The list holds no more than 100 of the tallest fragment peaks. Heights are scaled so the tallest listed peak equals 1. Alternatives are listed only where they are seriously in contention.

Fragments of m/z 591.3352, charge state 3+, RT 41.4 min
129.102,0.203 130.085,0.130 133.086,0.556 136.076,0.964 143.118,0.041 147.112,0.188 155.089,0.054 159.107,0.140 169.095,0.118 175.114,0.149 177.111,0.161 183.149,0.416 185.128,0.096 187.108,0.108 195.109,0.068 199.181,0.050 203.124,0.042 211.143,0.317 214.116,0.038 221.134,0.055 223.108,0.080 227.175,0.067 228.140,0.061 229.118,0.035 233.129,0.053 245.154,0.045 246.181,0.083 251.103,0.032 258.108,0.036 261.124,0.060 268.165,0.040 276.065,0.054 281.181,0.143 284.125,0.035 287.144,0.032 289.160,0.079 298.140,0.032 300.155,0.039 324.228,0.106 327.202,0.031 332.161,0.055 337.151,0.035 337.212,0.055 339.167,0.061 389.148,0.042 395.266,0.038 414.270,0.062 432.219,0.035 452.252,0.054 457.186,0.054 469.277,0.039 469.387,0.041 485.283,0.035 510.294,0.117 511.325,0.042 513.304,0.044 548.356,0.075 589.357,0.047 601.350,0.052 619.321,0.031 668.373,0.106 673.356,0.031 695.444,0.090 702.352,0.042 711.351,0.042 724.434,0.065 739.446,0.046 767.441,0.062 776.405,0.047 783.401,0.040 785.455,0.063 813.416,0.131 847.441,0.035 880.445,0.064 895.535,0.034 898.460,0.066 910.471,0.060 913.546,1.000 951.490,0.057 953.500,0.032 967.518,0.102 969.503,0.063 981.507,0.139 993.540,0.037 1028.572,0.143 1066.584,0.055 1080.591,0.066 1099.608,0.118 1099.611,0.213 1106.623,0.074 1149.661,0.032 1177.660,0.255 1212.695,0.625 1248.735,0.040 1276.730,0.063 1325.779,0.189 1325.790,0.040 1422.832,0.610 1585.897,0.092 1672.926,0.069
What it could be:
- VSYPILADPTRELAVK (99%)
Precursor mass error: -2.4 ppm
Cleavages seen: 10 of 15
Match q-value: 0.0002
Stretches of unproven order: P9-A14
Fragment ions:
* 913.546 = y_8
* 136.076 = Y immonium
* 1212.695 = y_11
* 1422.832 = y_13
* 183.149 = internal PI-CO
* 211.143 = internal PI
* 1099.611 = y_10
* 129.102 = y_1-H2O
* 1325.779 = y_12
* 147.112 = y_1
* 1028.572 = y_9
* 130.085 = y_1-NH3
* 169.095 = b_2-H2O
* 510.294 = internal PILAD
* 187.108 = b_2
* 668.373 = internal PTRELA
* 324.228 = internal PIL
* 185.128 = internal LA
* 1585.897 = y_14
* 246.181 = y_2
* 223.108 = internal SY-CO
* 1672.926 = y_15
* 227.175 = internal IL
* 261.124 = internal YP
* 332.161 = b_3-H2O
* 233.129 = internal YP-CO
* 199.181 = internal IL-CO
* 300.155 = internal LAD
* 395.266 = internal PILA
* 284.125 = internal ADP
* 895.535 = y_8-H2O
* 251.103 = internal SY

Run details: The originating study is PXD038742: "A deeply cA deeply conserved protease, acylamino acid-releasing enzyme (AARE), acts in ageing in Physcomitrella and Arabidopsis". Sample details: organism: Physcomitrella patens. The peptides result from digestion with trypsin. MS instrument: Q Exactive.